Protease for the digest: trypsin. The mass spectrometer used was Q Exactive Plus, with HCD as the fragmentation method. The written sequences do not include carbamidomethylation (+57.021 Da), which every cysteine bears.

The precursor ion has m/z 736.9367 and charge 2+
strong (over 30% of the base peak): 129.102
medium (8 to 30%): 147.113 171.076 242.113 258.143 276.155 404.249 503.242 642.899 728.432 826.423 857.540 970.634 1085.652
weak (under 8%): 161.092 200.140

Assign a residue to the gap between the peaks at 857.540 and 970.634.
Gap: 113.094 | Match: leucine or isoleucine (L/I) | Residue mass: 113.084

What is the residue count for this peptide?
13 residues in total.

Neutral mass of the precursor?
The neutral mass is 1471.859 Da, from (m/z − 1.00728) × 2.

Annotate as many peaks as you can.
147.113	y1 +K
276.155	y2 +E
404.249	y3 +K
857.540	y7
970.634	y8 +I
1085.652	y9 +D
642.899	y11^2 +AK
503.242	b5
129.102	y1-H2O
258.143	y2-H2O
171.076	b2-H2O
242.113	b3-H2O
826.423	b8-NH3
161.092	a2
728.432	precursor-NH3^2
200.140	AK internal

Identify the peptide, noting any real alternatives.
{"STAKDILNLIKEK": "99%"}

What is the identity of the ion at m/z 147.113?
It is y1 at m/z 147.113: the last residue (K), charge 1+.